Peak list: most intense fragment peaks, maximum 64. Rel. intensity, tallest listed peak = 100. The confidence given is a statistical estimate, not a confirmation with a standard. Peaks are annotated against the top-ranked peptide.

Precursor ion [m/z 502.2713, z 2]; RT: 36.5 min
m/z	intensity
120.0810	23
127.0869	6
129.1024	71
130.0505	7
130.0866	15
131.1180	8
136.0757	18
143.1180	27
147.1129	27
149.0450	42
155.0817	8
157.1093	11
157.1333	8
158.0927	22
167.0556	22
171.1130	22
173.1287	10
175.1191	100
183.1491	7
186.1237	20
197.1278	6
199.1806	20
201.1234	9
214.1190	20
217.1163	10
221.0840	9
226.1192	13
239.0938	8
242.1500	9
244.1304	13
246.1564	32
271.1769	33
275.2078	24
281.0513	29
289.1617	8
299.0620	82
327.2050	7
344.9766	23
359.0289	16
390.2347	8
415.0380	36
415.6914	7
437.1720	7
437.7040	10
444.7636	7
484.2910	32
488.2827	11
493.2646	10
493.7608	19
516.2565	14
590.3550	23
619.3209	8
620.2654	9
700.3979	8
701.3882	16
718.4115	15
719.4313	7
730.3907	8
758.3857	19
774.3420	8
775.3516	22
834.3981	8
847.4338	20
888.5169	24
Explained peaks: [(175.1191, "y(1) +R"), (246.1564, "y(2) +A"), (488.2827, "y(4) +LE"), (847.4338, "y(7) +PFD"), (516.2565, "b(4)"), (758.3857, "b(6) +LE"), (157.1093, "y(1)-H2O"), (158.0927, "y(1)-NH3"), (730.3907, "a(6)"), (493.2646, "p-H2O++"), (493.7608, "p-NH3++"), (120.0810, "immonium F")]
Leading candidate: RPFDLEAR
Confidence in the match: very high, 98%
Alternative assignments: none
Modifications: none
Molecular formula: C44H70N14O13
Theoretical neutral mass: 1002.5247 Da
Precursor error: +3.4 ppm
Explained intensity: 24%
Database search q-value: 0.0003
Observed mass: 1002.528 Da
Order taken from the database: P2-D4, L5-E6

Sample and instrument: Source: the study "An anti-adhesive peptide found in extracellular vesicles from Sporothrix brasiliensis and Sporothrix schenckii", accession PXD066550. Sample source (organism): Sporothrix sp. The protein sample was treated with trypsin for digestion. Spectra from Orbitrap Exploris 480, fragmentation method HCD.